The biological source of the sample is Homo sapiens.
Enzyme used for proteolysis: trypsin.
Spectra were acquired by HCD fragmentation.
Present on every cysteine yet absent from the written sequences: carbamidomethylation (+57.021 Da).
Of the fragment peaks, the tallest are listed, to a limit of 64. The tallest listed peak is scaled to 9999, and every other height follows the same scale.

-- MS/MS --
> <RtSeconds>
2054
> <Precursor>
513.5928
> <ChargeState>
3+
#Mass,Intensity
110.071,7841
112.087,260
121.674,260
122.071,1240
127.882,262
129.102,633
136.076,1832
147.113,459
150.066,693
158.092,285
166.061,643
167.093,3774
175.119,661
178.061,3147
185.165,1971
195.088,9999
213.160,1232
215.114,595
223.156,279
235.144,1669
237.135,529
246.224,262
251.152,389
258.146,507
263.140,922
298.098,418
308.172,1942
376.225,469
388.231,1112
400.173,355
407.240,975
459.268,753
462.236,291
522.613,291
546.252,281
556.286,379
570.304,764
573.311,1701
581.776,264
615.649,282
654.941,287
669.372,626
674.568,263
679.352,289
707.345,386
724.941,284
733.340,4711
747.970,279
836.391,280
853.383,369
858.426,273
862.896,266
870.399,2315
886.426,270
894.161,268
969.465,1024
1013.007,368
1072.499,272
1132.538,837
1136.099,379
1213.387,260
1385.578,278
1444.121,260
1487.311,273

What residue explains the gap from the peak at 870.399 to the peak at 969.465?
Here the gap is 99.066, a match for valine (V) with its residue mass of 99.068.

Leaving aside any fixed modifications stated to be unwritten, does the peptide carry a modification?
Modifications to report: none.

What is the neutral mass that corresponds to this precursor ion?
Take the m/z, subtract 1.00728, multiply what remains by 3, and you get 1537.757 Da.

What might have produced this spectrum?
{"GHIVYVHCNAGVGR": 0.99}

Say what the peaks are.
b2 195.088, immonium H 110.071, y7 733.340, a2 167.093, y8 870.399, int. IV-CO 185.165, b3 308.172, immonium Y 136.076, y6 573.311, int. VY-CO 235.144, int. IV 213.160, y4 388.231, y9 969.465, b4 407.240, int. VY 263.140, y10 1132.538, b5 570.304, y5 459.268, y1 175.119, b6 669.372, y2-NH3 215.114, int. VH 237.135, int. IVY 376.225, int. HC 298.098, int. HI 251.152, y6-NH3 556.286, y1-NH3 158.092, int. HI-CO 223.156, immonium R-NH3 112.087

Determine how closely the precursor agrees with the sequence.
The mass error is -0.4 ppm, as the calculated m/z is 513.5930.

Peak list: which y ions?
y1, y4, y5, y6, y7, y8, y9 and y10.

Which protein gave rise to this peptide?
Laforin (EPM2A, O95278), residues 259 to 272.

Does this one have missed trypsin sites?
No missed cleavages.